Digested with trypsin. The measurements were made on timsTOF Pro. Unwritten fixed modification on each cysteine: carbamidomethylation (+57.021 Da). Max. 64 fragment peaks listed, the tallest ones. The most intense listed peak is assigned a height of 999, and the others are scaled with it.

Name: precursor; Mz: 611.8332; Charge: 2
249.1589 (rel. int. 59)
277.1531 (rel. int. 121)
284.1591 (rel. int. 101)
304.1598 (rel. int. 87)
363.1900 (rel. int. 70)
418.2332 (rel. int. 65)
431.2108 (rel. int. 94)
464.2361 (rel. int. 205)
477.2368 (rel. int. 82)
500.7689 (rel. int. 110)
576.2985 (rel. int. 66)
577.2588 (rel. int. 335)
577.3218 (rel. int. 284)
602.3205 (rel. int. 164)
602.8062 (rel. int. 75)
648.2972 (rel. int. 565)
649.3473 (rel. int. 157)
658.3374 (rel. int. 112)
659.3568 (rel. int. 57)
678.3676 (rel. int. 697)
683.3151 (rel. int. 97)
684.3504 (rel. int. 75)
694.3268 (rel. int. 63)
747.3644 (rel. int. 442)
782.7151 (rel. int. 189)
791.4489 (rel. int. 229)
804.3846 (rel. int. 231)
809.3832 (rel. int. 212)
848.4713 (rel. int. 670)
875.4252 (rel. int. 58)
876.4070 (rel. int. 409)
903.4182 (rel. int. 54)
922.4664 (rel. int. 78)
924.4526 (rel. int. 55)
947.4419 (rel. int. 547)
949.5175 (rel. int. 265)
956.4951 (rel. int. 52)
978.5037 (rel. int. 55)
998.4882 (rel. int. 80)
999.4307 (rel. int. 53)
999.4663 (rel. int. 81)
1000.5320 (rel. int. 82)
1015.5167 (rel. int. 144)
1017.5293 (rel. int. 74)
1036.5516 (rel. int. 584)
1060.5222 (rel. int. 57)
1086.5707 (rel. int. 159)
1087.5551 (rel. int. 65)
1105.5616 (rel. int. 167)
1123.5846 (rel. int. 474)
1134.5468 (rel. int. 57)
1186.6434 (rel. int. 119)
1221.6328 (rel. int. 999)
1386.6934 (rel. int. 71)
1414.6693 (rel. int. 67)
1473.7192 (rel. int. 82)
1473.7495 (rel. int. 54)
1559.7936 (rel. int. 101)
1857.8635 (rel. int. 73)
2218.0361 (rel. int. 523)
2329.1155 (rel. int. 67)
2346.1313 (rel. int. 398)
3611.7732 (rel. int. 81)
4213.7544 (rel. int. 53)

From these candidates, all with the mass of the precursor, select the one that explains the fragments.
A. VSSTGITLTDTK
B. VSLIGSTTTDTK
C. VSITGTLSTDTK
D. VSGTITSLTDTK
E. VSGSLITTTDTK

A
b and y ions matched to peaks: 9 for A, 4 for B, 4 for C, 5 for D and 4 for E.

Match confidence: very strong, 99%
Explained peaks: 363.19 [y(3)], 464.24 [y(4)], 577.32 [y(5)], 678.37 [y(6)], 791.45 [y(7)], 848.47 [y(8)], 949.52 [y(9)], 1036.55 [y(10)], 1123.58 [y(11)], 1105.56 [y(11)-H2O], 431.21 [TLTD internal]
Probable co-eluting peptide: YLAEVATGDER (2+, m/z 612.31): 277.15 [b(2)], 304.16 [y(2)], 477.24 [b(4)], 577.26 [y(5)], 648.30 [y(6)], 747.36 [y(7)], 876.41 [y(8)], 947.44 [y(9)], 1060.52 [y(10)]